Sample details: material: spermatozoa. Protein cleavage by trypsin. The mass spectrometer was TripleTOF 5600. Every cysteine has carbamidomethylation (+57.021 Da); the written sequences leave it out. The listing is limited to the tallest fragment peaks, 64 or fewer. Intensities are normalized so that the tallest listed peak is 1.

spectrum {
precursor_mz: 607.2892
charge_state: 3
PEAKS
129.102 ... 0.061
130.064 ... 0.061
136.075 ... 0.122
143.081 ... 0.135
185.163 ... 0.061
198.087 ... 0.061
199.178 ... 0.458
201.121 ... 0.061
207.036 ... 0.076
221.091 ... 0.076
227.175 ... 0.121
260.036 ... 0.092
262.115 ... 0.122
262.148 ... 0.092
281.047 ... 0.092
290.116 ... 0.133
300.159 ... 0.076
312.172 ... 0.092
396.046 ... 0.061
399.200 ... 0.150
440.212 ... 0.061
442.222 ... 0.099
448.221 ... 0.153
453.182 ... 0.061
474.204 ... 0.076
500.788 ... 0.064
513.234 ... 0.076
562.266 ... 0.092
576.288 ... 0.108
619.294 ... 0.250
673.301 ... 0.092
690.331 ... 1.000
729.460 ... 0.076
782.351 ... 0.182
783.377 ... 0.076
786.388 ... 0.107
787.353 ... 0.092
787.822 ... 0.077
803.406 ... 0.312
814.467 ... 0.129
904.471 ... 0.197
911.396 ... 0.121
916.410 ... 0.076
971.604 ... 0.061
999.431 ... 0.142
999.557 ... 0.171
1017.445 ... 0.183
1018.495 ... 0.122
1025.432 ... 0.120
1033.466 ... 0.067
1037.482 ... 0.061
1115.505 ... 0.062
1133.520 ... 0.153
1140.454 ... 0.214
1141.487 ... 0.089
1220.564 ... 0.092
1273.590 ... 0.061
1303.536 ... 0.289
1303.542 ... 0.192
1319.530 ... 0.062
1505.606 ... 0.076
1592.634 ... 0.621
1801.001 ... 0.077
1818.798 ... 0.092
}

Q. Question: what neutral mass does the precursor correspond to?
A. By the relation M = (m/z − 1.00728) × 3, M is 1818.846 Da.

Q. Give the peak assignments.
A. y2 262.148, y4 576.288, y5 690.331, y6 803.406, y7 904.471, y8 1018.495, y9 1133.520, y10 1220.564, b2 143.081, b5 442.222, b10 916.410, b11 1017.445, y5-17 673.301, y6-17 786.388, y9-18 1115.505, y11-18 1273.590, b11-18 999.431

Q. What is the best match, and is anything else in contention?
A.
- AAADLSASDNTLNQWSR | 0.99

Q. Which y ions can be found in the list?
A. y2, y4, y5, y6, y7, y8, y9 and y10.